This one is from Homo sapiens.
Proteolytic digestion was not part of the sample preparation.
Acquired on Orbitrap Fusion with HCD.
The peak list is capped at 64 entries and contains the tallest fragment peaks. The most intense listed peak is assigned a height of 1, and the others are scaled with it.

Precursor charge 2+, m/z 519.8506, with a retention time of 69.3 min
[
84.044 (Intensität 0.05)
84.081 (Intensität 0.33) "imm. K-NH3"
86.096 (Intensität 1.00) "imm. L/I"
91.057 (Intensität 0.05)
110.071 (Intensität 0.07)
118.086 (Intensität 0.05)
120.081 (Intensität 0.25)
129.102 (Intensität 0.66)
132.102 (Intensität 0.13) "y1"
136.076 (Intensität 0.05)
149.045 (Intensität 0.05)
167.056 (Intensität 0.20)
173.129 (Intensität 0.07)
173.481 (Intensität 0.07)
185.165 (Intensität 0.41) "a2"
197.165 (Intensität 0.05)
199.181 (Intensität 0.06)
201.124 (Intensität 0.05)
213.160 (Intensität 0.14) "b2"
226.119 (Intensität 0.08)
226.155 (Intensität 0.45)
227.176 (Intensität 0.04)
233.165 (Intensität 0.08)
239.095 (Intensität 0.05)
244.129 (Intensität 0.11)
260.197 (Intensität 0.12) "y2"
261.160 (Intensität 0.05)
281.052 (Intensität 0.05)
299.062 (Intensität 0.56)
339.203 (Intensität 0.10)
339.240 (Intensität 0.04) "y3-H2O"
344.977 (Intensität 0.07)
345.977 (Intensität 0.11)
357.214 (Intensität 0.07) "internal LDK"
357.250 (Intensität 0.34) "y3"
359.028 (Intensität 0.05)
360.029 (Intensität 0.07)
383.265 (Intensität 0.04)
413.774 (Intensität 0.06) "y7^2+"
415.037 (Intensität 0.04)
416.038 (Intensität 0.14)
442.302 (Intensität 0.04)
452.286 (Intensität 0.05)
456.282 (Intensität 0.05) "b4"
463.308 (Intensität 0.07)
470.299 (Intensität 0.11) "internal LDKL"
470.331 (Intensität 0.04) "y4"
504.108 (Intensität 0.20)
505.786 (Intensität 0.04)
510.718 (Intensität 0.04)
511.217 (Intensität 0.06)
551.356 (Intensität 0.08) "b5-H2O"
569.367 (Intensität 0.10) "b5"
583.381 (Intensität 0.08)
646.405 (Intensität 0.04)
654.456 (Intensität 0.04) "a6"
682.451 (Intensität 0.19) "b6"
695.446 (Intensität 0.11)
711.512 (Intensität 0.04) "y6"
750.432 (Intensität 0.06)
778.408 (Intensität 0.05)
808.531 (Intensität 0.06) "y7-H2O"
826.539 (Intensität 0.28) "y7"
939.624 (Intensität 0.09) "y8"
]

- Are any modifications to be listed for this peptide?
  The answer is no.

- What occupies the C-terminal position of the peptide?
  Residue: leucine or isoleucine (L/I).

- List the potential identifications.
  VLDKLLPKL
Certainty: 99%

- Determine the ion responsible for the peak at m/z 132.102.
  The signal at m/z 132.102 corresponds to y1, namely the last residue (L), charge 1+.

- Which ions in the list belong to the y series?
  y1, y2, y3, y4, y6, y7 and y8.